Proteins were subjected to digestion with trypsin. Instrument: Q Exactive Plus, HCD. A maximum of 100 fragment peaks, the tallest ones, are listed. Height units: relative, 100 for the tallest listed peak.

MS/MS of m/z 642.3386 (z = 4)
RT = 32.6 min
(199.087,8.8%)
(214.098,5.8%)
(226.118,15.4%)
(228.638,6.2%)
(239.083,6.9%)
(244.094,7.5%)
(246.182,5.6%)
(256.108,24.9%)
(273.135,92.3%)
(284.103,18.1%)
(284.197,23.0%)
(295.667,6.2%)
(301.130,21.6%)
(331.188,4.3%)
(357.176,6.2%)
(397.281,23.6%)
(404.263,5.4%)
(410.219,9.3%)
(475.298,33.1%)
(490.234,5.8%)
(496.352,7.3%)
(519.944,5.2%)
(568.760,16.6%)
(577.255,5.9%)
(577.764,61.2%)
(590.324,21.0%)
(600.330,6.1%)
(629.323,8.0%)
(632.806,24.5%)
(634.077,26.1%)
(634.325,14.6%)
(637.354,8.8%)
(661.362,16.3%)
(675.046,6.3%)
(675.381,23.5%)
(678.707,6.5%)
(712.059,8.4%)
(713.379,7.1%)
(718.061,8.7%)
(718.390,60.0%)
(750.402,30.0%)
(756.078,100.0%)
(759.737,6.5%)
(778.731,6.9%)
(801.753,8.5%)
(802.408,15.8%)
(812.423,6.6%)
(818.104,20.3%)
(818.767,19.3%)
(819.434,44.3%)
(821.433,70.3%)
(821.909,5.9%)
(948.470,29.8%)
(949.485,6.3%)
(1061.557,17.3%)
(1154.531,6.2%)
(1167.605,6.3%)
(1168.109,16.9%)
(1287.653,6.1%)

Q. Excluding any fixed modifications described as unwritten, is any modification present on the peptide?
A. None to report.

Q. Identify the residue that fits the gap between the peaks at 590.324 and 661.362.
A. The difference is 71.038, which corresponds to alanine (A), residue mass 71.037.

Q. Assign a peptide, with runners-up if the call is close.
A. NWNELIRPEKPQIETGADATRK
Estimated probability: 99%
Other possibilities: -

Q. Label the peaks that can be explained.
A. int. PQ (226.118), int. NE (244.094), a2 (273.135), b2-17 (284.103), y5^2 (295.667), b2 (301.130), y6^2 (331.188), int. NEL (357.176), y3 (404.263), y8^2 (410.219), y4 (475.298), y5 (590.324), y17^3 (637.354), y6 (661.362), y18^3 (675.046), y19^3 (718.061), y7 (718.390), y20^3 (756.078), y8-17 (802.408), y15-17^2 (812.423), y21^3 (818.104), y8 (819.434), y9 (948.470), y10 (1061.557)

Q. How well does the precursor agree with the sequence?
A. That is an error of -1.8 ppm, since the calculated m/z is 642.3398.

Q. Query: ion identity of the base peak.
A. The peak at m/z 756.078 comes from y20^3, that is, the last 20 residues (NELIRPEKPQIETGADATRK), charge 3+.

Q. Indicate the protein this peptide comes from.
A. DNA-directed RNA polymerase subunit alpha (rpoA, B8H4F8), residues 5 to 26.

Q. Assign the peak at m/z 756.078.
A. m/z 756.078 represents y20^3, namely the last 20 residues (NELIRPEKPQIETGADATRK), charge 3+.